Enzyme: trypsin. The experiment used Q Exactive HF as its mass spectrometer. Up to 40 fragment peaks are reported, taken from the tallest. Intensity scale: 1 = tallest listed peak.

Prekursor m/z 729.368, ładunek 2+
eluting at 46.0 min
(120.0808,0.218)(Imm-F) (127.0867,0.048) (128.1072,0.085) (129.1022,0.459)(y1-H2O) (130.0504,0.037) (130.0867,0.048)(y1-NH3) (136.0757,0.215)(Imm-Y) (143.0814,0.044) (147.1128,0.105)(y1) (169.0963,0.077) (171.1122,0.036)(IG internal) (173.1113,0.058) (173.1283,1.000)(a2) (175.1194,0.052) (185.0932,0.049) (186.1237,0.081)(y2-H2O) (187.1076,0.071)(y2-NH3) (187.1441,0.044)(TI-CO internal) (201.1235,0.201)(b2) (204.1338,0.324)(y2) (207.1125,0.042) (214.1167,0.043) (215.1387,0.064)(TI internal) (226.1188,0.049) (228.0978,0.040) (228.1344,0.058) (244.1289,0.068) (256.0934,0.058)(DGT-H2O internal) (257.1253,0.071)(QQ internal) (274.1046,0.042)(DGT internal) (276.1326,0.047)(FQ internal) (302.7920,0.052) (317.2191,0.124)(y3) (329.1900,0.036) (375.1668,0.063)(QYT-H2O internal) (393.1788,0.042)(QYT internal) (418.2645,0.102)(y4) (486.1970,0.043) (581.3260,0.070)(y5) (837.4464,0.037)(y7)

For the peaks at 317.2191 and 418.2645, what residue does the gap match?
Difference 101.0454, in line with threonine (T) (residue mass 101.0477).

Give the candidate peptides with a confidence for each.
TVDGTFQQYTIGK
Confidence: high
Alternatives: none close

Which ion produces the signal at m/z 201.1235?
Ion b2 is the peak at m/z 201.1235: the first 2 residues (TV), charge 1+.

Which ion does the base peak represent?
m/z 173.1283 corresponds to a2, i.e. the first 2 residues (TV), charge 1+, minus CO.

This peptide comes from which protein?
alcohol dehydrogenase (Aud_009648, A0A8E0R290, Aspergillus udagawae), residues 124 to 136 (shared; other genes: 4).

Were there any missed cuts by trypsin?
Count: 0.